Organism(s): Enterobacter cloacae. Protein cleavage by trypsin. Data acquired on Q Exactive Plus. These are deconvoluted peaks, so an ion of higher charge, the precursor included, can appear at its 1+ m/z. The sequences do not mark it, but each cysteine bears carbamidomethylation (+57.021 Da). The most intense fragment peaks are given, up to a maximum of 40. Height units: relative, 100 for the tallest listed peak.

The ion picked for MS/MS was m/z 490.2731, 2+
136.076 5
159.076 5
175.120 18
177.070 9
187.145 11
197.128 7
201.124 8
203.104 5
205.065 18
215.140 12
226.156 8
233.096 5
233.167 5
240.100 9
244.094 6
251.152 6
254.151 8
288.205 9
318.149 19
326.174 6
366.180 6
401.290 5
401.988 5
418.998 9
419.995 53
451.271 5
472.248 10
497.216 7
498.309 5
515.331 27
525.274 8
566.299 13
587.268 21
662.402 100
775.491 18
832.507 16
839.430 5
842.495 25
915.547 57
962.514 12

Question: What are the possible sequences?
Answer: M[Oxidation]GLFNLLR, 99%

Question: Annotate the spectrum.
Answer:
175.120 → y1
177.070 → a2
205.065 → b2
254.151 → b3-CH4SO
288.205 → y2
318.149 → b3
401.290 → y3
498.309 → y4-NH3
515.331 → y4
662.402 → y5
775.491 → y6
832.507 → y7